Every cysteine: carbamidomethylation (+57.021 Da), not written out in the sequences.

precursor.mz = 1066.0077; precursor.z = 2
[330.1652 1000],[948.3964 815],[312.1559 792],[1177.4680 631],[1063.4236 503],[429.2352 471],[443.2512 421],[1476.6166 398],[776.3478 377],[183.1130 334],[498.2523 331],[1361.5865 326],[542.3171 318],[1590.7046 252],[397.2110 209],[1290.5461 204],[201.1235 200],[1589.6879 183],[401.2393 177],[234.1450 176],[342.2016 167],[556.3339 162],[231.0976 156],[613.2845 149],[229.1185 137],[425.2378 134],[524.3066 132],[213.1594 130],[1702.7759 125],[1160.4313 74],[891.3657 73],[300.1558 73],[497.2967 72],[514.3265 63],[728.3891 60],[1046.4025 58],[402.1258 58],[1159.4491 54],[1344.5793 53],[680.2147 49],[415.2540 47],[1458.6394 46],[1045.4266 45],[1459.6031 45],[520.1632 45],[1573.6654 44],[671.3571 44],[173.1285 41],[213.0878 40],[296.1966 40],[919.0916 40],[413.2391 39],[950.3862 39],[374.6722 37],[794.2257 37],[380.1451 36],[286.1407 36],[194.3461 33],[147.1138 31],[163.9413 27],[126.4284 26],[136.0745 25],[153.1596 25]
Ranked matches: {"VTEVLIDAINN[+0.9840]GDYDTYSK": 0.99}
Chemical formula: C93H143N21O36
Intensity explained: 90%
Bonds covered: 17 of 18
Protein: calcium/calmodulin-dependent protein kinase (LOC113502491, A0A7E5WIA4)
Organism: Trichoplusia ni
Order not shown by the fragments: V1-T2
Fragment assignments:
[330.1652 1000] (b3),[948.3964 815] (y8),[312.1559 792] (b3-H2O),[1177.4680 631] (y10),[1063.4236 503] (y9),[429.2352 471] (b4),[443.2512 421] (int. TEVL),[1476.6166 398] (y13),[776.3478 377] (y6),[183.1130 334] (b2-H2O),[498.2523 331] (y4),[1361.5865 326] (y12),[542.3171 318] (b5),[1590.7046 252] (y14 isotope),[397.2110 209] (y3),[1290.5461 204] (y11),[201.1235 200] (b2),[1589.6879 183] (y14),[401.2393 177] (a4),[234.1450 176] (y2),[342.2016 167] (int. EVL),[556.3339 162] (?),[231.0976 156] (int. TE),[613.2845 149] (y5),[229.1185 137] (int. EV),[425.2378 134] (?),[524.3066 132] (b5-H2O),[213.1594 130] (int. VL),[1702.7759 125] (y15),[1160.4313 74] (y10-NH3),[891.3657 73] (y7),[300.1558 73] (int. IDA),[497.2967 72] (?),[514.3265 63] (a5),[728.3891 60] (?),[1046.4025 58] (y9-NH3),[402.1258 58] (int. NN[+0.9840]GD),[1159.4491 54] (y10-H2O),[1344.5793 53] (y12-NH3),[680.2147 49] (?),[415.2540 47] (?),[1458.6394 46] (?),[1045.4266 45] (y9-H2O),[1459.6031 45] (y13-NH3),[520.1632 45] (?),[1573.6654 44] (?),[671.3571 44] (?),[173.1285 41] (a2),[213.0878 40] (int. TE-H2O),[296.1966 40] (?),[919.0916 40] (?),[413.2391 39] (int. LIDA),[950.3862 39] (?),[374.6722 37] (?),[794.2257 37] (?),[380.1451 36] (int. YDT),[286.1407 36] (?),[194.3461 33] (?),[147.1138 31] (y1),[163.9413 27] (?),[126.4284 26] (?),[136.0745 25] (Y immonium),[153.1596 25] (?)

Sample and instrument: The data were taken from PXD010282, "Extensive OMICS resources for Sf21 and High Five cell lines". Species listed for the study: Spodoptera frugiperda and Trichoplusia ni. Conditions of this sample: strain: High Five; material: cells; extract: tryptic peptides, high pH reversed-phase prefractionated; method: MaxQuant Andromeda peak list, HCD FTMS. Proteins were digested with trypsin. Peaks come from MaxQuant's processed lists, in which most multiply charged fragments are given as 1+.